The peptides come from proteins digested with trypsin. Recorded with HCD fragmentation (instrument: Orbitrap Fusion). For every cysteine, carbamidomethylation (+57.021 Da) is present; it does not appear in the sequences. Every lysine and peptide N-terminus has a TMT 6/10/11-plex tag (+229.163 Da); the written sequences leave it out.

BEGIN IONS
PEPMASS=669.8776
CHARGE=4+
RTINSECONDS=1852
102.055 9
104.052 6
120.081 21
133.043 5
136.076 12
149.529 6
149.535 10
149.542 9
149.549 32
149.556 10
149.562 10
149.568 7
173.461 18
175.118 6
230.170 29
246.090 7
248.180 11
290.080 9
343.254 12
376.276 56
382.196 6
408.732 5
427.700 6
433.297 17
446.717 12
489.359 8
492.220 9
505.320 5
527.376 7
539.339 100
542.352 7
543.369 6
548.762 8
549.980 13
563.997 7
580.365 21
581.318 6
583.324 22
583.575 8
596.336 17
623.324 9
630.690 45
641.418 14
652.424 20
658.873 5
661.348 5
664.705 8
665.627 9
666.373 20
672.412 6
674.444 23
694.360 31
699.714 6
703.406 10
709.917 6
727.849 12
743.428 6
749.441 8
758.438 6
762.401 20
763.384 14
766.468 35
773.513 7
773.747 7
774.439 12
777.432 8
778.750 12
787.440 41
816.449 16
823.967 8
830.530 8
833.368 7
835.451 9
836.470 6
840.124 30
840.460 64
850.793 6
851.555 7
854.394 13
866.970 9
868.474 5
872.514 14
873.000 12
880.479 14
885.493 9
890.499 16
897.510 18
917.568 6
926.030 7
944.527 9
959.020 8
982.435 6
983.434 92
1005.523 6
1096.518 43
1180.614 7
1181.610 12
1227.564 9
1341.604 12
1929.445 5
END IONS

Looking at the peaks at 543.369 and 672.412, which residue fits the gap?
For a gap of 129.043, the match is glutamate (E), with residue mass 129.043.

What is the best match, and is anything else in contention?
1) LTVEDLEKERDFYFGK: near certain, 99%

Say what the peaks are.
{"y1": 376.276, "y2": 433.297, "y3": 580.365, "y4": 743.428, "y5": 890.499, "y6": 1005.523, "y7^2": 581.318, "y9^3": 549.980, "y11^3": 630.690, "y15^3": 778.750, "b1": 343.254, "b3": 543.369, "b4": 672.412, "b5": 787.440, "b9^2": 758.438, "b11^3": 596.336, "b13^3": 699.714, "y10-NH3^2": 880.479, "b11-NH3^2": 885.493, "b12-NH3^2": 959.020, "immonium E": 102.055, "immonium F": 120.081, "immonium Y": 136.076, "tag ion": 230.170}

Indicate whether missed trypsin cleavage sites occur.
2 (after K8 and R10).